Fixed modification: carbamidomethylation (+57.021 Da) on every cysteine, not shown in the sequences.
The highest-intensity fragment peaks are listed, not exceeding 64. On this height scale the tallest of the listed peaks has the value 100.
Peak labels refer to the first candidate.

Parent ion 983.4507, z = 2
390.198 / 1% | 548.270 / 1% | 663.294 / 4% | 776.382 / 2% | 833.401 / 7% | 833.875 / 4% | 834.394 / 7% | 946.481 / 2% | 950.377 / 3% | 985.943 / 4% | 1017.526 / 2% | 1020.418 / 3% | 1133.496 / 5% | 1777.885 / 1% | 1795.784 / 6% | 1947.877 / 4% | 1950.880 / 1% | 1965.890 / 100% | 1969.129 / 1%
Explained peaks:
* 390.198 = y3
* 548.270 = y5
* 663.294 = y6
* 776.382 = y7
* 833.401 = y8
* 946.481 = y9
* 1017.526 = y10
* 833.875 = y14++
* 1795.784 = y15
* 1020.418 = b8
* 1133.496 = b9
* 1965.890 = prec
Interpretation: AVECCDK(+86.04)ALGLDSANEK (very likely)
Modifications: hydroxyisobutyrylation on K7
Elemental formula: C79H132N22O32S2
Mass error: +2.5 ppm
Share of listed intensity explained: 87%
Source protein: Peptidyl-prolyl cis-trans isomerase FKBP5 (Fkbp5, Q64378)
Residues: 336-352
Taxon: Mus musculus
Precursor neutral mass: 1964.887 Da
Order not fixed by the main ion series: A1-V2, C4-K7, S13-A14, N15-K17

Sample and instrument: The sample derives from Mus musculus. Conditions of this sample: material: kidney. Cleavage enzyme: trypsin. These spectra were measured on timsTOF Pro. The peak lists were processed by MaxQuant, which moves fragments of known charge to their 1+ m/z.